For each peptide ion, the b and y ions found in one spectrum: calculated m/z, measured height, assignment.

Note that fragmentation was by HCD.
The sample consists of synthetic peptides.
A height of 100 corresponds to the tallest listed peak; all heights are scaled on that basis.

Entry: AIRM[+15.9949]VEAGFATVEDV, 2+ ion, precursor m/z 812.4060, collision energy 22
753.8665, 100.00 b(14)++
582.2975, 73.88 b(11)++
696.3530, 67.68 b(13)++
1062.5400, 66.70 b(10)+
1262.6561, 65.23 b(12)+
362.1558, 56.93 y(3)+
991.5030, 55.57 b(9)+
1163.5878, 51.17 b(11)+
787.4131, 37.43 b(7)+
562.2719, 32.93 y(5)+
531.7737, 30.74 b(10)++
716.3760, 30.62 b(6)+
461.2242, 29.15 y(4)+
631.8317, 27.42 b(12)++
633.3090, 27.39 y(6)+
233.1132, 25.32 y(2)+
587.3334, 22.74 b(5)+
496.2551, 17.57 b(9)++
844.4346, 13.29 b(8)+
908.4360, 12.17 y(9)+
118.0863, 12.06 y(1)+
837.3989, 11.09 y(8)+
1391.6987, 10.15 b(13)+
720.3454, 9.22 y(13)++
780.3774, 6.52 y(7)+
341.2296, 6.50 b(3)+
1037.4786, 4.93 y(10)+

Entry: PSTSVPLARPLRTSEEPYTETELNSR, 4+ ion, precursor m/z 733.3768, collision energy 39
945.1490, 100.00 y(25)+++
719.3682, 62.06 y(6)+
175.1190, 59.77 y(1)+
1209.5746, 54.10 y(10)+
916.1384, 53.96 y(24)+++
489.2780, 53.17 y(4)+
185.0921, 52.25 b(2)+
949.4585, 43.46 y(8)+
1221.6110, 37.18 b(22)++
848.4108, 36.35 y(7)+
820.4224, 30.81 y(21)+++
618.3206, 24.74 y(5)+
861.4626, 20.79 b(16)++
1011.4924, 19.51 y(17)++
882.4558, 17.00 y(23)+++
262.1510, 15.97 y(2)+
1112.5219, 14.21 y(9)+
376.1939, 13.40 y(3)+
853.4451, 11.44 y(22)+++
605.2910, 10.88 y(10)++
472.2402, 10.44 b(5)+
1230.1299, 8.64 y(21)++
1338.6172, 7.91 y(11)+
373.1718, 6.83 b(4)+
286.1397, 6.18 b(3)+
1554.6918, 5.27 y(13)+
919.4628, 5.26 b(25)+++

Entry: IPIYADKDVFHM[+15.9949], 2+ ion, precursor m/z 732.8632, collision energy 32
676.3212, 100.00 y(11)++
211.1441, 94.38 b(2)+
303.1122, 40.16 y(2)+
1141.4983, 38.04 y(9)+
978.4349, 35.01 y(8)+
571.2527, 31.74 y(9)++
450.1806, 18.97 y(3)+
166.0532, 17.86 y(1)+
907.3978, 17.61 y(7)+
792.3709, 14.09 y(6)+
324.2282, 13.12 b(3)+
1254.5823, 11.47 y(10)+
664.2759, 11.47 y(5)+
549.2490, 9.44 y(4)+
487.2915, 8.65 b(4)+
627.7948, 8.17 y(10)++
650.3402, 7.04 b(11)++
916.4775, 5.94 b(8)+
1015.5459, 4.89 b(9)+
1162.6143, 4.34 b(10)+
489.7211, 4.34 y(8)++
673.3555, 4.01 b(6)+
558.3286, 2.53 b(5)+

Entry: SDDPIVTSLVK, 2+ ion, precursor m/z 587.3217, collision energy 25
428.7787, 100.00 y(8)++
856.5502, 66.46 y(8)+
318.0932, 42.24 b(3)+
486.2922, 38.13 y(9)++
646.4134, 34.64 y(6)+
971.5771, 28.86 y(9)+
203.0663, 27.54 b(2)+
547.3450, 27.54 y(5)+
759.4974, 17.21 y(7)+
415.1460, 9.56 b(4)+
627.2985, 8.09 b(6)+
446.2973, 7.30 y(4)+
528.2300, 7.08 b(5)+
147.1128, 6.49 y(1)+
246.1812, 2.90 y(2)+
728.3461, 2.34 b(7)+
1086.6041, 2.15 y(10)+
1027.5306, 1.86 b(10)+
380.2524, 1.63 y(7)++
359.2653, 1.58 y(3)+
928.4622, 0.91 b(9)+
543.8057, 0.22 y(10)++

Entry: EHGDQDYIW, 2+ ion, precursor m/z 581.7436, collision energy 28
205.0972, 100.00 y(1)+
845.3060, 67.58 b(7)+
958.3901, 58.15 b(8)+
682.2427, 23.77 b(6)+
318.1812, 21.02 y(2)+
423.1566, 6.90 b(7)++
267.1088, 4.78 b(2)+
324.1302, 2.85 b(3)+
567.2158, 2.73 b(5)+

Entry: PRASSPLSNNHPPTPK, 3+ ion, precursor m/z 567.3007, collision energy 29
539.3188, 100.00 y(5)+
728.8682, 73.63 b(14)++
244.1656, 58.45 y(2)+
298.6612, 45.85 b(6)++
581.2916, 38.13 b(11)++
499.2623, 32.45 b(5)+
1024.5171, 26.34 b(10)+
709.3992, 16.80 b(7)+
991.4955, 15.33 y(9)+
496.2514, 13.42 y(9)++
147.1128, 13.27 y(1)+
1161.5759, 12.70 b(11)+
910.4741, 10.68 b(9)+
629.8180, 10.48 b(12)++
512.7621, 10.04 b(10)++
676.3777, 9.00 y(6)+
398.7192, 6.93 b(8)++
904.4636, 6.87 y(8)+
796.4312, 6.08 b(8)+
338.6925, 5.50 y(6)++
355.2032, 4.85 b(7)++
452.7354, 4.65 y(8)++
455.7407, 4.40 b(9)++
678.3444, 4.24 b(13)++
254.1611, 3.96 b(2)+
777.3946, 3.48 b(15)++
395.7140, 3.39 y(7)++
442.2660, 3.26 y(4)+
270.1630, 3.11 y(5)++
790.4206, 3.01 y(7)+
601.3198, 2.51 y(11)++
1104.5796, 2.39 y(10)+

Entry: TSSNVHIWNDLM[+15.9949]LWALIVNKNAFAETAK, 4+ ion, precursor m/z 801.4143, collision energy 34
838.4620, 100.00 y(15)++
1192.6321, 79.59 y(11)+
745.4223, 75.15 y(14)++
739.3734, 69.29 b(7)+
895.0040, 68.12 y(16)++
851.4258, 66.94 y(8)+
1093.5636, 66.41 y(10)+
577.7649, 65.58 b(10)++
1154.5225, 64.65 b(10)+
147.1128, 54.83 y(1)+
626.2892, 54.25 b(6)+
709.9037, 52.64 y(13)++
737.3828, 52.29 y(7)+
653.3617, 45.75 y(12)++
189.0870, 45.26 b(2)+
666.3457, 42.85 y(6)+
319.1976, 42.60 y(3)+
519.2773, 42.16 y(5)+
979.5208, 35.79 y(9)+
1305.7162, 35.16 y(12)+
596.8196, 33.42 y(11)++
1267.6066, 32.62 b(11)+
634.3069, 30.91 b(11)++
968.5217, 28.91 y(17)++
547.2855, 26.68 y(10)++
218.1499, 23.30 y(2)+
707.8246, 22.58 b(12)++
1039.4956, 21.79 b(9)+
448.2402, 21.23 y(4)+
925.4526, 20.04 b(8)+
1418.8002, 19.68 y(13)+
1489.8373, 18.77 y(14)+
1414.6420, 17.20 b(12)+
489.2303, 15.08 b(5)+
1034.5341, 13.56 y(27)+++
490.2640, 10.99 y(9)++
390.1619, 9.02 b(4)+